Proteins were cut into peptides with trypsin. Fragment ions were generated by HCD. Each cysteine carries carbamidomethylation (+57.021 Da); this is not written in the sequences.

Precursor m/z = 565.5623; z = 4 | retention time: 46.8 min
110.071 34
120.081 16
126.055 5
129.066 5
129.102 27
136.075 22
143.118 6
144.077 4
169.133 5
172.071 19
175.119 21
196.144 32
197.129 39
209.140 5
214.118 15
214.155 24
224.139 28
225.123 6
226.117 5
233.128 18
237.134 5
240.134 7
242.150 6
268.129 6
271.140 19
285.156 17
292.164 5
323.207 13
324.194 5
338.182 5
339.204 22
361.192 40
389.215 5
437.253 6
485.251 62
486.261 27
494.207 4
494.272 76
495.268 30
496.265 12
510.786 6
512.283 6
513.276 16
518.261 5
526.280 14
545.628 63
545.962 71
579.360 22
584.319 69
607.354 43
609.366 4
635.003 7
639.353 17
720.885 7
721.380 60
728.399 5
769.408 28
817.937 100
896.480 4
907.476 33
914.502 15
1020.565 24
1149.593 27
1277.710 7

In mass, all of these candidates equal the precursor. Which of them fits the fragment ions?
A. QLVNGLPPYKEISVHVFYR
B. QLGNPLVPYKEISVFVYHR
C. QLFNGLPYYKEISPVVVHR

Answer A: QLVNGLPPYKEISVHVFYR. The b and y ions that match come to 18 for A, 13 for B and 3 for C.

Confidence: 99%
Explained peaks: 110.071 is H immonium, 120.081 is F immonium, 136.075 is Y immonium, 144.077 is int NG-28, 172.071 is int NG, 175.119 is y1, 209.140 is int VH-28, 214.118 is int VN, 214.155 is a2, 224.139 is b2-18, 225.123 is b2-17, 237.134 is int VH, 242.150 is b2, 271.140 is int VNG, 285.156 is int NGL, 292.164 is int YK, 323.207 is b3-18, 324.194 is b3-17, 338.182 is y2, 361.192 is y5^2+, 389.215 is int PYK, 437.253 is b4-18, 485.251 is y3, 494.272 is b5-18, 510.786 is y8^2+, 512.283 is b5, 513.276 is y12^3+, 518.261 is int PYKE, 545.628 is y13^3+, 545.962 is y13^3+ M+1, 584.319 is y4, 607.354 is b6-18, 639.353 is y10^2+, 720.885 is y11^2+, 721.380 is y5, 728.399 is int PPYKEI, 769.408 is y12^2+, 817.937 is y13^2+, 907.476 is y7, 1020.565 is y8, 1277.710 is y10